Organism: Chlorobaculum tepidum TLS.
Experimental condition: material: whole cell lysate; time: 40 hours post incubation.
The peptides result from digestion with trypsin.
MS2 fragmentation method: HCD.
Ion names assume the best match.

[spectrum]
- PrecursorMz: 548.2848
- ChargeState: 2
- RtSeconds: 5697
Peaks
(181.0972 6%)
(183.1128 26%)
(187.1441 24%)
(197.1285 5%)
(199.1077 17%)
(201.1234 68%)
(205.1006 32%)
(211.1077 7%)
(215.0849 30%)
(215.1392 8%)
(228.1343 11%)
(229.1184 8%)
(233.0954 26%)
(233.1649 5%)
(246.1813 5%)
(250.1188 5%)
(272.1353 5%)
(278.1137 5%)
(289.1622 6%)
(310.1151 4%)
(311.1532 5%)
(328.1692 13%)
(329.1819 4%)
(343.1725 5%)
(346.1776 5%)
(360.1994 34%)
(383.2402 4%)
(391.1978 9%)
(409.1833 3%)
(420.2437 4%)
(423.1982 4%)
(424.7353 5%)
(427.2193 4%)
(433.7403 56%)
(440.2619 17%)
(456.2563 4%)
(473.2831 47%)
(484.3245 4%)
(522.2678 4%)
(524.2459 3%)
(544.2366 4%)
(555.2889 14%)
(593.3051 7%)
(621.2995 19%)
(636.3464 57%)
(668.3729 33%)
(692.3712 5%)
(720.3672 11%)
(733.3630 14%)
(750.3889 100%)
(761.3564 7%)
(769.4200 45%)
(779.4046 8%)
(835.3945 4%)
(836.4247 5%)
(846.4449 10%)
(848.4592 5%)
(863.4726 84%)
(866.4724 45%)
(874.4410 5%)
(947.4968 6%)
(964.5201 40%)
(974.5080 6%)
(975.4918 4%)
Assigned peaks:
289.1622,y2 +NR
360.1994,y3 +A
473.2831,y4 +L
636.3464,y5 +Y
750.3889,y6 +N
863.4726,y7 +L
964.5201,y8 +T
233.0954,b2 +MT
346.1776,b3 +L
272.1353,y2-17
343.1725,y3-17
456.2563,y4-17
733.3630,y6-17
846.4449,y7-17
947.4968,y8-17
215.0849,b2-18
328.1692,b3-18
205.1006,a2
187.1441,internal TL-28
197.1285,internal TL-18
215.1392,internal TL
228.1343,internal LN
250.1188,internal NY-28
278.1137,internal NY
329.1819,internal TLN
391.1978,internal LNY
Best hit: MTLNYLANR [0.99]
PTMs: none
Chemical formula: C47H78N14O14S
Calculated monoisotopic mass: 1094.5543 Da
Protein match: Oxidoreductase, FAD-binding (CT1139, Q8KDB5)
Location: 821-829
Taxon: Chlorobaculum tepidum
Neutral mass: 1094.555 Da
Order not fixed by the main ion series: N8-R9